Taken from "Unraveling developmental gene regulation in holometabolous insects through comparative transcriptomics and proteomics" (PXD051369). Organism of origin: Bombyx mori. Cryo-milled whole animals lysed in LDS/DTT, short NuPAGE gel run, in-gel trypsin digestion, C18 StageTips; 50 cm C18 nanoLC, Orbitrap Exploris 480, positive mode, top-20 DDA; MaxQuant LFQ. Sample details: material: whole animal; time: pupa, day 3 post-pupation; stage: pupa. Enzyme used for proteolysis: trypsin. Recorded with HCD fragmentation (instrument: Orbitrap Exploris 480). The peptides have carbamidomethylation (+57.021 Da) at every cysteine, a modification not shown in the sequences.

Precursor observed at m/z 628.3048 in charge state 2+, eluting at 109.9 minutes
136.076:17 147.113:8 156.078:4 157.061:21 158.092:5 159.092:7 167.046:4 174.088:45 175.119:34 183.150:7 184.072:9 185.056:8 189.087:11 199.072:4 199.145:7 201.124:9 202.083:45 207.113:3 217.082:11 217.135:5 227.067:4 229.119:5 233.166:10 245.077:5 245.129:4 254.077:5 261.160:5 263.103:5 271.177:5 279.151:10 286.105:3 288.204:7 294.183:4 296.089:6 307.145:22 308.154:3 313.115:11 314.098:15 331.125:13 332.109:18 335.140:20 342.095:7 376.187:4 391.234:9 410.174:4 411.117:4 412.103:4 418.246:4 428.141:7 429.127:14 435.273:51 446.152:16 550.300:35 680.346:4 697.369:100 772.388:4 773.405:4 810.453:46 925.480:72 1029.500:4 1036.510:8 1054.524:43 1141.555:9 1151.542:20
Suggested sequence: NSEDIFDFLR (prob. 99%)
Monoisotopic mass: 1254.5881 Da | Share of listed intensity explained: 76% | Bond coverage: 9 of 9 | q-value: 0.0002 | Precursor neutral mass: 1254.595 Da
Assigned peaks: y1 175.12, y2 288.20, y3 435.27, y4 550.30, y5 697.37, y6 810.45, y7 925.48, y8 1054.52, y9 1141.56, b2 202.08, b3 331.13, b4 446.15, y1-NH3 158.09, y2-NH3 271.18, y3-NH3 418.25, y5-NH3 680.35, y8-H2O 1036.51, b2-H2O 184.07, b2-NH3 185.06, b3-H2O 313.12, b3-NH3 314.10, b4-H2O 428.14, b4-NH3 429.13, a2 174.09, int. SE-CO 189.09, int. SE-H2O 199.07, int. DI-CO 201.12, int. SE 217.08, int. ED-H2O 227.07, int. DI 229.12, int. IF-CO 233.17, int. ED 245.08, int. IF 261.16, int. FD 263.10, int. SED 332.11, int. DIF 376.19, int. FDF 410.17